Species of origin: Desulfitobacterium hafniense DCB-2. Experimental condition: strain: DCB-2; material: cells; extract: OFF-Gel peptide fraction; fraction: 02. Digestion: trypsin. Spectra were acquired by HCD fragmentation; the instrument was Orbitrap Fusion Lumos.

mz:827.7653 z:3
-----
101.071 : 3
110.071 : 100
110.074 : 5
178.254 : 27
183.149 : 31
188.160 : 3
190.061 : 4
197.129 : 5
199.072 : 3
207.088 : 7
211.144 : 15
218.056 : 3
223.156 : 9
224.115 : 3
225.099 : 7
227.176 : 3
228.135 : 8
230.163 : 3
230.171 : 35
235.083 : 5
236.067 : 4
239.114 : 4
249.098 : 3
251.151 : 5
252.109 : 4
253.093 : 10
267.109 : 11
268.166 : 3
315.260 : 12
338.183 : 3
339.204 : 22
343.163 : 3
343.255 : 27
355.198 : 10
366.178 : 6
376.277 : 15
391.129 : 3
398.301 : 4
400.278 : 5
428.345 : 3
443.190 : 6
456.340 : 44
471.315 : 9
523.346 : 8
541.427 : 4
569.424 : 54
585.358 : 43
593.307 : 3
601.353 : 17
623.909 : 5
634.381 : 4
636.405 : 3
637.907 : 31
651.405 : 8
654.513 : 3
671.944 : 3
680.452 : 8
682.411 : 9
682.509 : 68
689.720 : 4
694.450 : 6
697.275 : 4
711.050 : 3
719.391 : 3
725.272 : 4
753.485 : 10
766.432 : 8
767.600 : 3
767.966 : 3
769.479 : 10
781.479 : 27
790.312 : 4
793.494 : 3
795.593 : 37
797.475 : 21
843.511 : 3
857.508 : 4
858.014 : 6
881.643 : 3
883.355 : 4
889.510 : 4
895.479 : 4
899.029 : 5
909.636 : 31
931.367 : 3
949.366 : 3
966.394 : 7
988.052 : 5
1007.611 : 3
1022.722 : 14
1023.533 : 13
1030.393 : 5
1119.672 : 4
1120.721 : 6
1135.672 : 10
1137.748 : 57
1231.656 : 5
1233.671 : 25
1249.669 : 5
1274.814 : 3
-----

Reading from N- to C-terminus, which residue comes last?
Alanine [A].

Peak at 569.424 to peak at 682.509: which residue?
With a residue mass of 113.084, leucine or isoleucine (L/I) matches the gap of 113.085.

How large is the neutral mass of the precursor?
Computed: 2480.274 Da. Method: (m/z − 1.00728) × 3.

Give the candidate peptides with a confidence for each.
#1 [TMT6plex]-LLILLNLDHIM[Oxidation]GGEM[Oxidation]NHESA	secure

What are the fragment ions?
m/z 110.071: Imm-H
m/z 223.156: internal HI-CO
m/z 224.115: internal NH-CO
m/z 225.099: internal DH-CO
m/z 227.176: internal LI
m/z 228.135: internal LN
m/z 230.171: whole tag
m/z 239.114: internal HE-CO
m/z 249.098: internal HE-H2O
m/z 251.151: internal HI
m/z 252.109: internal NH
m/z 253.093: internal DH
m/z 267.109: internal HE
m/z 315.260: a1
m/z 343.163: internal NLD
m/z 343.255: b1
m/z 366.178: internal LDH
m/z 391.129: internal EM[Oxidation]N
m/z 428.345: a2
m/z 443.190: y4
m/z 456.340: b2
m/z 541.427: a3
m/z 569.424: b3
m/z 637.907: b9++
m/z 654.513: a4
m/z 682.509: b4
m/z 694.450: b10++
m/z 767.600: a5
m/z 767.966: b11++
m/z 795.593: b5
m/z 881.643: a6
m/z 883.355: y9-CH4SO
m/z 889.510: b14++
m/z 909.636: b6
m/z 1022.722: b7
m/z 1030.393: y10-CH4SO
m/z 1120.721: b8-NH3
m/z 1137.748: b8
m/z 1274.814: b9